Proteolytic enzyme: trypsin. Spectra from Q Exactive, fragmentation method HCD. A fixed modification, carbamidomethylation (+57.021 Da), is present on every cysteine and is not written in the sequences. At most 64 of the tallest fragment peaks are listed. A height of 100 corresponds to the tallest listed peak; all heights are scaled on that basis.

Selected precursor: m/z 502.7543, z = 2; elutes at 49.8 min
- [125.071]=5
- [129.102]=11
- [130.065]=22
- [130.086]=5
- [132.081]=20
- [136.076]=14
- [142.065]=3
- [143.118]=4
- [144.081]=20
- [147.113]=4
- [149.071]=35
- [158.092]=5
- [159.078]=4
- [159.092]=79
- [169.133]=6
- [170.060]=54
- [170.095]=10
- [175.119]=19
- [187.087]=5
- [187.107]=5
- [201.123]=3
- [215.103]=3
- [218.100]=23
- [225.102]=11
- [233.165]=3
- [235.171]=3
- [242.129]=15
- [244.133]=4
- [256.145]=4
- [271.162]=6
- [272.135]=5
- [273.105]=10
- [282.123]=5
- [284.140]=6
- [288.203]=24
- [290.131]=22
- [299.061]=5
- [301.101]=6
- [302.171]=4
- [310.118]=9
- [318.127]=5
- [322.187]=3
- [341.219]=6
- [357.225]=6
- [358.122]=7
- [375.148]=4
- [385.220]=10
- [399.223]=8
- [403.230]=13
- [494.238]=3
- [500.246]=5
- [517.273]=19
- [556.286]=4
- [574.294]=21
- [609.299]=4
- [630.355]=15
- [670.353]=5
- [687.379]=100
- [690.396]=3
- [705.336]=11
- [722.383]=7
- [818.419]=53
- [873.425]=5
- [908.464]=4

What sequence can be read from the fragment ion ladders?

Precursor m/z 502.7543, charge 2+, neutral mass 1003.494 Da.

The y series goes from the C-terminus, and its starting value is water plus a proton (19.018):
y2 288.203: +269.185 = a mass that would fit L/I + R
y3 403.230: +115.027 = D
y4 517.273: +114.043 = N
y5 630.355: +113.082 = L/I
y6 687.379: +57.024 = G
y7 818.419: +131.040 = M
MH+ exceeds the last y ion by 186.08, corresponding to W

b series read N-terminus first; origin at a proton (1.007):
b2 318.127: +317.120 = a mass that would fit M + W
b3 375.148: +57.021 = G

The steps fix WMGLND[269.185], where a mass stands for residues that they leave open. Read L as L or I.

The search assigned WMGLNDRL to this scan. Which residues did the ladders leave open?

The gap of 269.185 is RL, calculated 269.185.
Total: 1003.491 Da calculated, 1003.494 Da from the precursor.

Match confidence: 99%
Ions assigned: y2 288.203 | y3 403.230 | y4 517.273 | y5 630.355 | y6 687.379 | y7 818.419 | b2 318.127 | b3 375.148 | y3-H2O 385.220 | y4-NH3 500.246 | y6-NH3 670.353 | a2 290.131 | p-NH3^2 494.238 | int DR 272.135 | immonium W 159.092